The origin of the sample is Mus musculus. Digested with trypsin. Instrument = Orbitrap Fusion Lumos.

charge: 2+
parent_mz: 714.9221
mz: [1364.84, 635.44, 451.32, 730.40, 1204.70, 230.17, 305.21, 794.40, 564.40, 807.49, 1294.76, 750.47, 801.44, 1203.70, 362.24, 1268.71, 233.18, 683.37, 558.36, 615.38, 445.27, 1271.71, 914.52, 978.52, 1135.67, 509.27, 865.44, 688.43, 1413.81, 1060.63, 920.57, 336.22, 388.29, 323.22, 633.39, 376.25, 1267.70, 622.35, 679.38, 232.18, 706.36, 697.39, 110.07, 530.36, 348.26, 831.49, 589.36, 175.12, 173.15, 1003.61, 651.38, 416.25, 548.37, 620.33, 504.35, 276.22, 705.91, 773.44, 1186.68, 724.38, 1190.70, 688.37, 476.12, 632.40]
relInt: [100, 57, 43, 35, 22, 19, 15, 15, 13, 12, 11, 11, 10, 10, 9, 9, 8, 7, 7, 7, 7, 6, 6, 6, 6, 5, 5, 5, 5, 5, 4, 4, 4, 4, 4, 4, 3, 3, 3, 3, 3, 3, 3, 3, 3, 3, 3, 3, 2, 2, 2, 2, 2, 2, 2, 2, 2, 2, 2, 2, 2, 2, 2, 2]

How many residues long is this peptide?
8 residues long.

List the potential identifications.
(tmtpro)-GM(ox)LGN(deam)AIK(tmtpro) (very high, 99%)

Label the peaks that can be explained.
451.32 y1 +K(tmtpro); 564.40 y2 +I; 635.44 y3 +A; 750.47 y4 +N(deam); 807.49 y5 +G; 920.57 y6 +L; 362.24 b1 +(tmtpro)-G; 509.27 b2 +M(ox); 622.35 b3 +L; 679.38 b4 +G; 794.40 b5 +N(deam); 865.44 b6 +A; 978.52 b7 +I; 1003.61 y7-CH4SO; 445.27 b2-CH4SO; 558.36 b3-CH4SO; 615.38 b4-CH4SO; 730.40 b5-CH4SO; 801.44 b6-CH4SO; 914.52 b7-CH4SO; 651.38 a4; 705.91 precursor-H2O++; 305.21 whole tag

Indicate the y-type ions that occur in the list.
y1, y2, y3, y4, y5 and y6.

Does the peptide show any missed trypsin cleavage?
There are none.

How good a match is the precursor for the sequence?
The calculated m/z equals 714.9224; accordingly, the error equals -0.5 ppm.

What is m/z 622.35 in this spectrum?
mz=622.35; ion=b3; description=the first 3 residues (GML), charge 1+